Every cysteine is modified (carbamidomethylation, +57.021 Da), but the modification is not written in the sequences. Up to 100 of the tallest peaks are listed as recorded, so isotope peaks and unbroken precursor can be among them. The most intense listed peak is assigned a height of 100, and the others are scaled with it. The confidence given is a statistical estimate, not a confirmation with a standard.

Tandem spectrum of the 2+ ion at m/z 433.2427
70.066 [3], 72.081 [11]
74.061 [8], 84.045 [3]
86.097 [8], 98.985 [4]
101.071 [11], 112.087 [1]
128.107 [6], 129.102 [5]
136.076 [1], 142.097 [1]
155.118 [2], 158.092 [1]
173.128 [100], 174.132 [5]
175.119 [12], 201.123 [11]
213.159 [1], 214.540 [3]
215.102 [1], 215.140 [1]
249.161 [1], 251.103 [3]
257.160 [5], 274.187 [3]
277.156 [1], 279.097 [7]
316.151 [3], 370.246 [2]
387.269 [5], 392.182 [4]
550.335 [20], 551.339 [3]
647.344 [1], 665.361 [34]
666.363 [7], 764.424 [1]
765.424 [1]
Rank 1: TVDYIVR 99%
Modifications: none | Formula: C39H64N10O12 | Calculated mass: 864.4705 Da | Precursor mass error: +0.4 ppm | Matched intensity: 87% | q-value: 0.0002 | Observed mass: 864.471 Da
Labelled peaks:
Imm-V 72.081
a1+ 74.061
Imm-L/I 86.097
Imm-R-NH3 112.087
Imm-Y 136.076
y1-NH3+ 158.092
a2+ 173.128
a2+ iso1 174.132
y1+ 175.119
b2+ 201.123
int. IV 213.159
int. VD 215.102
int. YI-CO 249.161
int. DY-CO 251.103
y2-NH3+ 257.160
y2+ 274.187
int. YI 277.156
int. DY 279.097
b3+ 316.151
y3-NH3+ 370.246
y3+ 387.269
int. DYI 392.182
y4+ 550.335
y4+ iso1 551.339
y5-H2O+ 647.344
y5+ 665.361
y5+ iso1 666.363
y6+ 764.424
y6+ iso1 765.424

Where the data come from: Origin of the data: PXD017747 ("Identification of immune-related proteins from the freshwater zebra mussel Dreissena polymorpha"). Species of origin: Dreissena polymorpha. Digestion protease: trypsin. The peptides were measured on Q Exactive HF.